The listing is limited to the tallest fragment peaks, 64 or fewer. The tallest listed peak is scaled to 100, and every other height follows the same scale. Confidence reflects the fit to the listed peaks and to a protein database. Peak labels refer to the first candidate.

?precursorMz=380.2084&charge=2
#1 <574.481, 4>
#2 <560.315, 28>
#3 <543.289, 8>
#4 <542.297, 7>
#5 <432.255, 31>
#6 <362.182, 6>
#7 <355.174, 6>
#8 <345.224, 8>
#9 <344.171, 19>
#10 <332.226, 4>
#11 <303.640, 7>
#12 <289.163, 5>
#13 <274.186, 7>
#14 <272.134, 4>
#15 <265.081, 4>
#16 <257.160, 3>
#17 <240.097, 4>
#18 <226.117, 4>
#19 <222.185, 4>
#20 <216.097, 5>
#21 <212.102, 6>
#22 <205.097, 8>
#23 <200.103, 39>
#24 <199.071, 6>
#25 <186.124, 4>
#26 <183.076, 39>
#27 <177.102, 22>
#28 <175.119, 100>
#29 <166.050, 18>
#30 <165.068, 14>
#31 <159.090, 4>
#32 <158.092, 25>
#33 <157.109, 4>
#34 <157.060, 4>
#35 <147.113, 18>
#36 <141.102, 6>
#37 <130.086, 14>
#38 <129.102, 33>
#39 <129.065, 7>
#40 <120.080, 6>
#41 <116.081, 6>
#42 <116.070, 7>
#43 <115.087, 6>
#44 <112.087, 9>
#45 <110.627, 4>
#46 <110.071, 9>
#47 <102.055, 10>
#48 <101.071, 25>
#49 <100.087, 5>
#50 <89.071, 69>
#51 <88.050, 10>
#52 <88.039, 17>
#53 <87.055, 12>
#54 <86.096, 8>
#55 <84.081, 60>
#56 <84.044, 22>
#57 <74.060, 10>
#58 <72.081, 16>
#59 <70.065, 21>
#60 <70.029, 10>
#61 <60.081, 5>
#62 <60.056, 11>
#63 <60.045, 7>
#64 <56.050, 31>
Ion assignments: 175.119 y(1), 274.186 y(2), 345.224 y(3), 432.255 y(4), 560.315 y(5), 200.103 b(2), 157.109 y(1)-H2O, 158.092 y(1)-NH3, 257.160 y(2)-NH3, 543.289 y(5)-NH3, 183.076 b(2)-NH3, 60.045 Imm-S, 72.081 Imm-V, 84.044 Imm-Q-NH3, 101.071 Imm-Q, 112.087 Imm-R-NH3
Proposed peptides:
- AQQSAVR (very high, 98%)
Modifications: none | Molecular formula: C30H54N12O11 | Monoisotopic mass: 758.4035 Da | Intensity explained: 40% | Cleavages seen: 5 of 6 | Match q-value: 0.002 | Protein match: Suppressor of SWI4 1 homolog (PPAN, Q9NQ55) | Organism: Homo sapiens | Residues whose order the peaks leave open: A1-Q2

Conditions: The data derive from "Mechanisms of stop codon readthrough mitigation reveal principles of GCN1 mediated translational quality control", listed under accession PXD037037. Species listed for the study: Caenorhabditis elegans and Homo sapiens. Cleaved with trypsin. The measurements used Q Exactive HF as the mass spectrometer and HCD for fragmentation.